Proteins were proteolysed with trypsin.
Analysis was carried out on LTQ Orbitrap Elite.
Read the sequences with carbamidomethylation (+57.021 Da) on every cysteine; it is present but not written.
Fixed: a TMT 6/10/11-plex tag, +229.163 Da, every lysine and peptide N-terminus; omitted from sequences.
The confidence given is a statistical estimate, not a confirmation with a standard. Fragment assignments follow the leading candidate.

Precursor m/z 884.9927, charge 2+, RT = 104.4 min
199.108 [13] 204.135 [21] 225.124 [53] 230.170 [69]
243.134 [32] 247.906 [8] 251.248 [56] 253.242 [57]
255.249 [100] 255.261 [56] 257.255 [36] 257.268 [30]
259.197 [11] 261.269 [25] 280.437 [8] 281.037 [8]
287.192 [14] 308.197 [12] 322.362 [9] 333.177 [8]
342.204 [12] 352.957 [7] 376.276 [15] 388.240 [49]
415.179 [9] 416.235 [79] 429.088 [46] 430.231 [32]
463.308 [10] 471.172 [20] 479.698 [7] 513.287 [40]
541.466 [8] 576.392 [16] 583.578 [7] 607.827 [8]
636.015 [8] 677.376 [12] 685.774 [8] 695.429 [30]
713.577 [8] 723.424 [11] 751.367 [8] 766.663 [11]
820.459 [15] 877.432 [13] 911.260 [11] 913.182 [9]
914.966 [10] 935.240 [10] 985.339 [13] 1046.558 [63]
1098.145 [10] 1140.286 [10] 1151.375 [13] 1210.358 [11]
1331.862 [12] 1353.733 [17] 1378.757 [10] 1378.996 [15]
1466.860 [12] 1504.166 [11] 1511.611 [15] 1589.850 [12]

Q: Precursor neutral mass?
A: 1767.971 Da = 2 × (m/z − 1.00728).

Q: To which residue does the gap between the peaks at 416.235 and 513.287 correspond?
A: The residue matching the gap of 97.052 is proline (P), residue mass 97.053.

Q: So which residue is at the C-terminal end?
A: It is lysine (K).

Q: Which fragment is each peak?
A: 376.276 y1 +K | 463.308 y2 +S | 576.392 y3 +I | 820.459 y5 +ED | 1046.558 y7 +PE | 677.376 y10^2+ +PPL | 287.192 b1 +G | 416.235 b2 +E | 513.287 b3 +P | 723.424 b5 +PL | 259.197 a1 | 388.240 a2 | 695.429 a5 | 308.197 int PPL | 471.172 int PEED | 230.170 tag ion

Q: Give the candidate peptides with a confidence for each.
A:
1) GEPPLPEEDISK (confidence 0.99)

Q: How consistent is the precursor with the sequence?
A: The calculated m/z equals 884.9903; accordingly, the error equals +2.7 ppm.

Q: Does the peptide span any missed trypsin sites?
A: Count: 0.

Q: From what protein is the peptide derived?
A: Eukaryotic translation initiation factor 3 subunit H (EIF3H, A0A3Q2EHE6), residues 282 to 293.